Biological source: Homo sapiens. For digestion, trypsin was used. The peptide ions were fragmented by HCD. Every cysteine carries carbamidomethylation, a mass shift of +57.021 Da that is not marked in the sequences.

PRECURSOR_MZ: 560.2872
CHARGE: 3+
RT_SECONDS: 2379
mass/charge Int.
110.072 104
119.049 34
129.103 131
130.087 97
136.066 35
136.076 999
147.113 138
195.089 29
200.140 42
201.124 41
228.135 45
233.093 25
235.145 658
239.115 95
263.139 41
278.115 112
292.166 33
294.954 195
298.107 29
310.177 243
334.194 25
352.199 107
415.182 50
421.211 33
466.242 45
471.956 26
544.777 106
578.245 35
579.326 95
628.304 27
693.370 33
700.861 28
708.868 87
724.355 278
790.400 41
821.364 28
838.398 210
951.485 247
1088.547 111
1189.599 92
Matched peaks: y1 147.113, y2 310.177, y6 724.355, y7 838.398, y8 951.485, y9 1088.547, y9 2+ 544.777, y10 1189.599, y12 2+ 708.868, y13 2+ 790.400, b2 263.139, y1-H2O 129.103, y1-NH3 130.087, y2-H2O 292.166, y3-H2O 421.211, y7-NH3 821.364, a2 235.145, int NL-CO 200.140, int NL 228.135, int TH 239.115, int YN 278.115, int LTH 352.199, int NLTH 466.242, imm(H) 110.072, imm(Y) 136.076
Peptide call: VYNLTHLNPSTEYK
How sure: 99%
Could also be: n/a
Monoisotopic mass: 1677.8362 Da; Share of listed intensity explained: 85%; Backbone bonds with an ion: 9 of 13; Stretches of unproven order: N3-L4, P9-E12